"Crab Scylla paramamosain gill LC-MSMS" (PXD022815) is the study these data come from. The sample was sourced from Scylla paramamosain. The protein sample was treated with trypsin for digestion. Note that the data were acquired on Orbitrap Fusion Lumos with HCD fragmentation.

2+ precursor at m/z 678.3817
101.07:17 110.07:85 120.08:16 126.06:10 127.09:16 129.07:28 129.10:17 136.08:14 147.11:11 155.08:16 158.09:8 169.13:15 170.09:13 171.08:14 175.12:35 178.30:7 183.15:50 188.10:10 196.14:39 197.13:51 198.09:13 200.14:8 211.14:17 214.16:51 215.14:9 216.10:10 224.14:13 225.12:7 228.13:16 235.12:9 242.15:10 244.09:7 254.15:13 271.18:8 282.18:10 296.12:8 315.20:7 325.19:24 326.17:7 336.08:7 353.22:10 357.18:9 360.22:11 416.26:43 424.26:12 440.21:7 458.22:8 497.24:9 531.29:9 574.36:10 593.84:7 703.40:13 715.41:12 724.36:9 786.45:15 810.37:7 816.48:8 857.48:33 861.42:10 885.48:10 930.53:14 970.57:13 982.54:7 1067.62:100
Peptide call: QSPINIETLNVK (very likely)
Modified residues: none; Molecular formula: C59H102N16O20; Source protein: Carbonic anhydrase (O3P69_014274, A0AAW0TB33); Residues: 49-60; Order not fixed by the main ion series: Q1-S2, P3-I4, T8-L9, N10-V11
Annotated peaks: 101.07 -> a(1) | 129.10 -> y(1)-18 | 147.11 -> y(1) | 188.10 -> a(2) | 198.09 -> b(2)-18 | 216.10 -> b(2) | 296.12 -> b(3)-17 | 360.22 -> y(3) | 574.36 -> y(5) | 703.40 -> y(6) | 816.48 -> y(7) | 930.53 -> y(8)